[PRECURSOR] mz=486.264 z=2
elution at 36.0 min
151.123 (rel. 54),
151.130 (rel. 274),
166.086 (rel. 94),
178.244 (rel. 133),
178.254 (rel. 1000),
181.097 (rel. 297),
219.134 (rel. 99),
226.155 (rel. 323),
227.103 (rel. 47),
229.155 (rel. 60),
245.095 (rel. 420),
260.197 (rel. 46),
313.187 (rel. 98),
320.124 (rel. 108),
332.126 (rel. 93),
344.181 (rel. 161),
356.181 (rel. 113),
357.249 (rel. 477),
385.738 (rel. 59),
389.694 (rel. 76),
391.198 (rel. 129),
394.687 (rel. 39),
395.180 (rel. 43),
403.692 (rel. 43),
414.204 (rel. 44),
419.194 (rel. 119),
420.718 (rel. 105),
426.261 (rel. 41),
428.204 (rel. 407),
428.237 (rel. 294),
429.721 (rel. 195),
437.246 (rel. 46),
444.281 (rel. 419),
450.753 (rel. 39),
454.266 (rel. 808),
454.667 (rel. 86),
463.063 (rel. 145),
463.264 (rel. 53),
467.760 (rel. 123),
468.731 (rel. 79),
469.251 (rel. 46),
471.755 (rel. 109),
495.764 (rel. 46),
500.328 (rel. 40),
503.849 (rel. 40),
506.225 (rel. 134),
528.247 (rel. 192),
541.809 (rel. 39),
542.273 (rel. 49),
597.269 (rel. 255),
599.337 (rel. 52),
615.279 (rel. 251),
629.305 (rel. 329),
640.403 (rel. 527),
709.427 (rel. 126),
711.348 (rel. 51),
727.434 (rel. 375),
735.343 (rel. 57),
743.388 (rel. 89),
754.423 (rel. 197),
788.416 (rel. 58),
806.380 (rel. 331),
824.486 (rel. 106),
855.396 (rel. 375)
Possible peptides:
1. M[+15.9949]PSPVSPKL: 0.99
Mods: oxidation on M1
Formula: C43H74N10O13S
Calculated mass: 970.5158 Da
Share of listed intensity explained: 41%
Bond coverage: 7 of 8
Protein match: AF4/FMR2 family member 4 (AFF4, Q9UHB7)
Matched peaks: 454.266 precursor-64^2+, 640.403 y6, 357.249 y3, 245.095 b2, 444.281 y4, 727.434 y7, 181.097 b2-64, 597.269 b6-18, 615.279 b6, 528.247 b5, 709.427 y7-18, 824.486 y8, 420.718 b8^2+, 313.187 int. SPK, 332.126 b3, 260.197 y2
Looks chimeric with: FASHVSPEV/2 at m/z 486.74, with 344.181 y3, 542.273 b5, 629.305 b6, 855.396 b8

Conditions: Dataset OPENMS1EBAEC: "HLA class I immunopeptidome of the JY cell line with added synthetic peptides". organism=Homo sapiens. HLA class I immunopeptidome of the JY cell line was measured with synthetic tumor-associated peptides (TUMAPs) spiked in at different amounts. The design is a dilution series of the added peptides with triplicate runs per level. No protease step here; the peptides were measured undigested. Precursor fragmentation: CID.